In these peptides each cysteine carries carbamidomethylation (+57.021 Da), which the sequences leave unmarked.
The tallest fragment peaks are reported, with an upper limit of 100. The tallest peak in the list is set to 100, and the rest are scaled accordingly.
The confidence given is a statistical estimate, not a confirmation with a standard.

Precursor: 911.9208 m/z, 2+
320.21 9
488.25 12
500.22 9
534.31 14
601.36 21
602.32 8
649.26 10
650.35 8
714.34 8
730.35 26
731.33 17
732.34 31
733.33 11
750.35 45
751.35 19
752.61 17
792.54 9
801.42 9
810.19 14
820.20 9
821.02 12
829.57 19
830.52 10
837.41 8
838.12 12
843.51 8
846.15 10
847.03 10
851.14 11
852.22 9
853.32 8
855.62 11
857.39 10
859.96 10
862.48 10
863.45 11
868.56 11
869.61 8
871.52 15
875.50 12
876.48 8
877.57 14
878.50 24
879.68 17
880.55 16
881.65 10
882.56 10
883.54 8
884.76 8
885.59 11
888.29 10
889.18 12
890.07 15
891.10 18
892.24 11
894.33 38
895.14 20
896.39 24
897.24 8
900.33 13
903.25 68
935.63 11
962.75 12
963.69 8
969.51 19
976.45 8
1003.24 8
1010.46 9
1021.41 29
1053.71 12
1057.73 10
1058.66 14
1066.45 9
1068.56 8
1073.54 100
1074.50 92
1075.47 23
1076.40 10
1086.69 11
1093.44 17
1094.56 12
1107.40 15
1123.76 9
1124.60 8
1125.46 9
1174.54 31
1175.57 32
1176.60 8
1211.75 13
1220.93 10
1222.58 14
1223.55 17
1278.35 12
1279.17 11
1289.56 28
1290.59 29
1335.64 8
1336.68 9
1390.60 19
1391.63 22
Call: GFN(+0.98)LTDTPM(+15.99)VEIQHGF [95%]
PTMs: deamidation on N3 and oxidation on M9; Elemental formula: C81H119N19O27S; Monoisotopic mass: 1821.8244 Da; Matched intensity: 33%; Bond coverage: 8 of 15; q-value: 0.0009; From protein: Thyroxine-binding globulin (SERPINA7, P05543); Location: 97-112; Observed mass: 1821.827 Da; Residues whose order the peaks leave open: G1-N3, P8-V10, Q13-F16
Marked peaks:
1073.54  y_9
903.25  parent-H2O 2+
750.35  b_7
1174.54  y_10
732.34  b_7-H2O
1289.56  y_11
730.35  y_6
601.36  y_5
829.57  y_7 or b_15 2+
751.35  b_7 M+1
1390.60  y_12
752.61  y_13 2+
1093.44  b_10
1222.58  b_11
534.31  b_5
1094.56  b_10 M+1
488.25  y_4
649.26  b_6
320.21  b_3
602.32  y_5 M+1
1335.64  b_12

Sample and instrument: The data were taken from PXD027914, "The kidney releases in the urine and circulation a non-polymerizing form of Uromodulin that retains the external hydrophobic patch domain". The sample is from Homo sapiens. Conditions of this sample: method: Orbitrap Fusion Lumos, chymotrypsin digest, CID. Protein digestion was performed with chymotrypsin. Fragmentation = CID. Fragments were measured at unit resolution, so match them within 0.5 m/z.